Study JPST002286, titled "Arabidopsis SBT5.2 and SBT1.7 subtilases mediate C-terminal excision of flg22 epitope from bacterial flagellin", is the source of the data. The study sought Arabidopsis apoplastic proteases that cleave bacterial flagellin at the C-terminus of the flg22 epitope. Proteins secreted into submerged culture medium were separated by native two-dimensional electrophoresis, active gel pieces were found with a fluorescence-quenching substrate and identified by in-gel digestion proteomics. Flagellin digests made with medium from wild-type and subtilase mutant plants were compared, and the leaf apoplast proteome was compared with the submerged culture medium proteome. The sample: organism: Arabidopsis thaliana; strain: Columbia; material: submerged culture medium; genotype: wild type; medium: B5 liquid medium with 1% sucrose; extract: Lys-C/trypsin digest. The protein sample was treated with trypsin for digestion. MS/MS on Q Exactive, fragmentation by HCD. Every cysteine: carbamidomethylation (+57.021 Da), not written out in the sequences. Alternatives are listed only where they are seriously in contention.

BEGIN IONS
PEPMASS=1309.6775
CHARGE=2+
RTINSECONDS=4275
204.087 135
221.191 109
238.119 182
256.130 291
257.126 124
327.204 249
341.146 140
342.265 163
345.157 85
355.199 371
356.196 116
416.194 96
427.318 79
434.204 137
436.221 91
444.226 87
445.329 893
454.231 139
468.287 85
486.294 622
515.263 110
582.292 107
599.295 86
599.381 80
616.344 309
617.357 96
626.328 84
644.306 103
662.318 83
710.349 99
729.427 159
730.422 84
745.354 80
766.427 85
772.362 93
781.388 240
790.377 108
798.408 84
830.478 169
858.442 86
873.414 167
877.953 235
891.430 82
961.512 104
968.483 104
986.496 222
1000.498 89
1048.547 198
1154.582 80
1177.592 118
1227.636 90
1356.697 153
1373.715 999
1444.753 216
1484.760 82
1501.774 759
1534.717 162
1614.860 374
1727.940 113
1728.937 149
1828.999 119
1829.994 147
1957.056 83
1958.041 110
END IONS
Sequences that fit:
#1 GASFAVEGATLLGAPVESMTLNQQVK - 99%
Calculated mass: 2617.3422 Da
Mass error: -0.7 ppm
Share of listed intensity explained: 51%
Marked peaks: 257.126 internal-QQ; 345.157 b4-H2O; 356.196 internal-LNQ; 416.194 b5-H2O; 434.204 b5; 515.263 b6-H2O; 616.344 y5; 644.306 b7-H2O; 662.318 b7; 729.427 y6; 772.362 b9-H2O; 790.377 b9; 830.478 y7; 873.414 b10-H2O; 891.430 b10; 961.512 y8; 986.496 b11-H2O; 1048.547 y9; 1177.592 y10; 1227.636 b14-H2O; 1356.697 y12-NH3; 1373.715 y12; 1444.753 y13; 1484.760 y14-NH3; 1501.774 y14; 1614.860 y15; 1727.940 y16; 1728.937 y16 isotope; 1828.999 y17; 1829.994 y17 isotope; 1957.056 y19